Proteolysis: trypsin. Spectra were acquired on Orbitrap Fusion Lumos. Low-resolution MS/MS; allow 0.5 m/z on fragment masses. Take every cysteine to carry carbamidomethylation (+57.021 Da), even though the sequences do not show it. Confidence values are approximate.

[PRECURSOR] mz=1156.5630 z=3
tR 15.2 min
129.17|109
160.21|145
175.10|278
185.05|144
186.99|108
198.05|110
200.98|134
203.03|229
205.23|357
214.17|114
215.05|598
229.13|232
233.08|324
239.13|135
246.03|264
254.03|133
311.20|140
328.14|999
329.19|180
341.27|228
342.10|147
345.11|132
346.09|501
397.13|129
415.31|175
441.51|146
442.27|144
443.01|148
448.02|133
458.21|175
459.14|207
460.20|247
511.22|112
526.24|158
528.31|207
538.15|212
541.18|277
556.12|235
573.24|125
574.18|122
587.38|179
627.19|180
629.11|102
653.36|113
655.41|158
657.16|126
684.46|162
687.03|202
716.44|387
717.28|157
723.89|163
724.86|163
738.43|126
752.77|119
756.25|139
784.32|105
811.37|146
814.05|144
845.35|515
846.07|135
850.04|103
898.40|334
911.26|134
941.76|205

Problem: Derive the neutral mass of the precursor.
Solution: That works out to 3466.667 Da: (m/z − 1.00728) × 3.

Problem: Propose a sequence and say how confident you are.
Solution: MTLLNVCSLVNNLNSPAEETGEVHEEELVAR (0.99)

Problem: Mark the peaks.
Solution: 175.10 y1 | 246.03 y2 | 345.11 y3 | 458.21 y4 | 587.38 y5 | 716.44 y6 | 845.35 y7 | 898.40 y16(2+) | 941.76 y17(2+) | 233.08 b2 | 346.09 b3 | 459.14 b4 | 573.24 b5 | 229.13 y2-NH3 | 215.05 b2-H2O | 205.23 a2 | 328.14 b3-H2O or y3-NH3 | 717.28 y6 M+1

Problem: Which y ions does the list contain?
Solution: y1, y2, y3, y4, y5, y6, y7, y16 and y17.

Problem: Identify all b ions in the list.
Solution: b2, b3, b4 and b5.

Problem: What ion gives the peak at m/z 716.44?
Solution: m/z 716.44 = y6; the last 6 residues (EELVAR), charge 1+.

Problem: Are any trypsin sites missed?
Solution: The peptide contains none.